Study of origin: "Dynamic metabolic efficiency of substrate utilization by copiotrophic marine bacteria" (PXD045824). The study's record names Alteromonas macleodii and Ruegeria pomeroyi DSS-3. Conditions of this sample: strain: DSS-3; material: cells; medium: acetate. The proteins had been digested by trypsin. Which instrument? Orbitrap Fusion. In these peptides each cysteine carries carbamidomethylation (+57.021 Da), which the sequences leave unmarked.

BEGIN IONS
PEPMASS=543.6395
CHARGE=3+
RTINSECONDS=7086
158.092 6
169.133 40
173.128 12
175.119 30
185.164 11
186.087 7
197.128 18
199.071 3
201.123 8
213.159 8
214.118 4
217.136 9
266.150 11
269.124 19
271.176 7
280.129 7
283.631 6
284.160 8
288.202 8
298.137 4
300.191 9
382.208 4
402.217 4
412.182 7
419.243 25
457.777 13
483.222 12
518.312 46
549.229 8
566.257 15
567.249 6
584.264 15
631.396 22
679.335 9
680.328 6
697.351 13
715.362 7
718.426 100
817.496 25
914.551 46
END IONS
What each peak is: 175.12 is y1 | 288.20 is y2 | 419.24 is y3 | 518.31 is y4 | 631.40 is y5 | 718.43 is y6 | 817.50 is y7 | 914.55 is y8 | 457.78 is y8^2+ | 715.36 is b7 | 158.09 is y1-NH3 | 271.18 is y2-NH3 | 402.22 is y3-NH3 | 199.07 is b2-H2O | 298.14 is b3-H2O | 412.18 is b4-H2O | 483.22 is b5-H2O | 584.26 is b6-H2O | 697.35 is b7-H2O | 169.13 is internal PV-CO | 173.13 is internal SL-CO | 185.16 is internal LV-CO | 186.09 is internal NA | 197.13 is internal PV | 201.12 is internal SL | 213.16 is internal LV | 214.12 is internal VN | 266.15 is internal PVS-H2O | 284.16 is internal PVS | 300.19 is internal VSL
Best match: ESVNATLPVSLVMIR, 99%
PTMs: none
Formula: C71H125N19O22S
Monoisotopic mass: 1627.8967 Da
Precursor error: -0.0 ppm
Intensity explained: 85%
Measured neutral mass: 1627.897 Da